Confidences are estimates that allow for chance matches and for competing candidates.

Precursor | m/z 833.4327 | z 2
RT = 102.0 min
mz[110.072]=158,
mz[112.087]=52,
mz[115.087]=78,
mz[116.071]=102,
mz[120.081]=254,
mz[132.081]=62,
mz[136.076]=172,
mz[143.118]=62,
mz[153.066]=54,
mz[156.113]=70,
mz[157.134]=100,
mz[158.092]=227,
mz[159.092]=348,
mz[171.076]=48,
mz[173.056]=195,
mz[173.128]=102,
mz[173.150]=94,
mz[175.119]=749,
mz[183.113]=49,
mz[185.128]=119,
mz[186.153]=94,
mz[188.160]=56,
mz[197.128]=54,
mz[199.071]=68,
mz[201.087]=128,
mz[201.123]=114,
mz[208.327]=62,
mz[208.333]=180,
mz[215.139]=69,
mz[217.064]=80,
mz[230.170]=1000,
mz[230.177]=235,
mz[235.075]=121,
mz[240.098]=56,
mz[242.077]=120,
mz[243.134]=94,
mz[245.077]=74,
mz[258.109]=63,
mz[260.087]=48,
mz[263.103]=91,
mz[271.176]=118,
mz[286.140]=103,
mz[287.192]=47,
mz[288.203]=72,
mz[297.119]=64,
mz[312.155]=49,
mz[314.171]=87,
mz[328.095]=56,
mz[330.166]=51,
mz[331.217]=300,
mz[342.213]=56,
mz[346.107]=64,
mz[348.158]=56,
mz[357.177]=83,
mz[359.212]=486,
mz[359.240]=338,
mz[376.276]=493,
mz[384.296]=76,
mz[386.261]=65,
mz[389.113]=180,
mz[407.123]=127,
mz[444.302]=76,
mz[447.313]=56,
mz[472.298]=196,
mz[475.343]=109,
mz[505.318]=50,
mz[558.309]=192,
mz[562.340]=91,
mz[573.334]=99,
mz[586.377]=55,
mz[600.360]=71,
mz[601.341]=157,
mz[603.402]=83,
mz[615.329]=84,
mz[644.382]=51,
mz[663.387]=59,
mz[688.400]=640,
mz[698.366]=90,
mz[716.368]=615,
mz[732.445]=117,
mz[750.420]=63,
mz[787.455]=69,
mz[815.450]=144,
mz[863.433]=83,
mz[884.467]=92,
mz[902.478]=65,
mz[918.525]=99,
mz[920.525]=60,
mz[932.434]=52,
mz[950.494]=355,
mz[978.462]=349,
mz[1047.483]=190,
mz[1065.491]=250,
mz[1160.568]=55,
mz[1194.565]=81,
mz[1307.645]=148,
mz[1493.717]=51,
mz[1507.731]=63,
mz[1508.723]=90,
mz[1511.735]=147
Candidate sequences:
* [TMT6plex]-EIEDFDSLEALR (0.99)
PTMs: a TMT 6/10/11-plex tag on the N-terminus
Theoretical neutral mass: 1664.8460 Da
Precursor error: +2.9 ppm
Backbone bonds with an ion: 10 of 11
Protein: Ran GTPase-activating protein 1 (RANGAP1, P46060)
Species: Homo sapiens
Order not shown by the fragments: L8-E9
Labelled peaks: 230.170 (tag ion), 175.119 (y1), 688.400 (y6), 716.368 (b4), 359.212 (b1), 950.494 (y8), 978.462 (b6), 359.240 (y3), 331.217 (a1), 120.081 (immonium F), 1065.491 (b7), 158.092 (y1-NH3), 472.298 (b2), 1047.483 (b7-H2O), 601.341 (b3), 201.087 (int. EA), 185.128 (int. AL), 271.176 (y2-NH3), 201.123 (int. SL), 173.128 (int. SL-CO), 157.134 (int. AL-CO), 243.134 (int. IE), 263.103 (int. DF), 314.171 (int. LEA), 863.433 (b5), 1194.565 (y10), 444.302 (a2), 245.077 (int. ED), 288.203 (y2), 215.139 (int. IE-CO), 342.213 (y3-NH3), 1160.568 (b8-H2O), 112.087 (immonium R-NH3), 330.166 (int. SLE), 312.155 (int. SLE-H2O), 183.113 (int. SL-H2O)

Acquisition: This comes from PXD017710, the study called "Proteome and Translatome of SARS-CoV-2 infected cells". Taxonomy: Homo sapiens. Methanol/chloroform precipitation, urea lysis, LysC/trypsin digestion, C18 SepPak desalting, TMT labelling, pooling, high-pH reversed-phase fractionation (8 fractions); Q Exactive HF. The sample: run type: fraction series; material: cells; fraction: 2. Protease for the digest: trypsin. Spectra were acquired by HCD fragmentation; the instrument was Q Exactive HF.